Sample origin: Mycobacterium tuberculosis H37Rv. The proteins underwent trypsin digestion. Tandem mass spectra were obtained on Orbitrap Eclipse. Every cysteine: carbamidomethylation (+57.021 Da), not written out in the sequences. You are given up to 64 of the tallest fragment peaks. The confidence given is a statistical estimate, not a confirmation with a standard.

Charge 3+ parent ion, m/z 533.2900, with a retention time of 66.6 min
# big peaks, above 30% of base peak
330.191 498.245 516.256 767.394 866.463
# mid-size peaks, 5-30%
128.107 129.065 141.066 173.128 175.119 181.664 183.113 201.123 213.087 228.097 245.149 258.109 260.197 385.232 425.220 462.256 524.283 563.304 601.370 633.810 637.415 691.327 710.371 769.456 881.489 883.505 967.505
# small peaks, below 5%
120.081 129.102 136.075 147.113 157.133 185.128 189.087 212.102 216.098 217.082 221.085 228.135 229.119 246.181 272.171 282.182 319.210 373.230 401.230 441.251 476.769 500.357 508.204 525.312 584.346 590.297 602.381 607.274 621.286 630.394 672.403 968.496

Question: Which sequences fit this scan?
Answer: GAEVSSALNPAQQVVK
ID confidence: secure, 99%
Close rivals: none in contention

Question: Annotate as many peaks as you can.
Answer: 129.065 = b2 | 129.102 = y1-H2O | 147.113 = y1 | 173.128 = y3^2 | 246.181 = y2 | 258.109 = b3 | 385.232 = y7^2 | 524.283 = int PAQQV | 584.346 = y5-NH3 | 601.370 = y5 | 672.403 = y6 | 769.456 = y7 | 883.505 = y8
Likely also present: VTVGFTSDIK (2+, m/z 533.79): 201.123 = b2 | 260.197 = y2 | 462.256 = y4 | 563.304 = y5 | 710.371 = y6 | 767.394 = y7 | 866.463 = y8 | 967.505 = y9